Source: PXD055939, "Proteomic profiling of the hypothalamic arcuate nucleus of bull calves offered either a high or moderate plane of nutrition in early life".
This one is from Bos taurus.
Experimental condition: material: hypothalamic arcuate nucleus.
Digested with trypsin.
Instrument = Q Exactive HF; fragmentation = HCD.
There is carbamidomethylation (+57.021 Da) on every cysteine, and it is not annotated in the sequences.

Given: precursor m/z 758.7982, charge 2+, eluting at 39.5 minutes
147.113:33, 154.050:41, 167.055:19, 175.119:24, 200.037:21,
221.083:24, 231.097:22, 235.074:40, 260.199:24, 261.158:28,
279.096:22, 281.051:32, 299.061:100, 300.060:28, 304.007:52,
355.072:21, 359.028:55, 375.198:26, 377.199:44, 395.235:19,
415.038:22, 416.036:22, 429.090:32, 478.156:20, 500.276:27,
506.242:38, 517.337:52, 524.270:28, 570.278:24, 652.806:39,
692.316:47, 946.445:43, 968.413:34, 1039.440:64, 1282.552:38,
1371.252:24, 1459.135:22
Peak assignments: {"147.113": "y1 +K", "261.158": "y2 +N", "375.198": "y3 +N", "506.242": "y4 +M", "692.316": "y5 +W", "968.413": "y7 +M[Oxidation]E", "1039.440": "y8 +A", "235.074": "b2 +SM[Oxidation]", "478.156": "b4 +NE"}
Rank 1: SM[Oxidation]NEAM[Oxidation]EWMNNK
How sure: 99%
Taxon: Bos taurus
Precursor neutral mass: 1515.582 Da
Order not fixed by the main ion series: S1-M2, N3-E4, M6-E7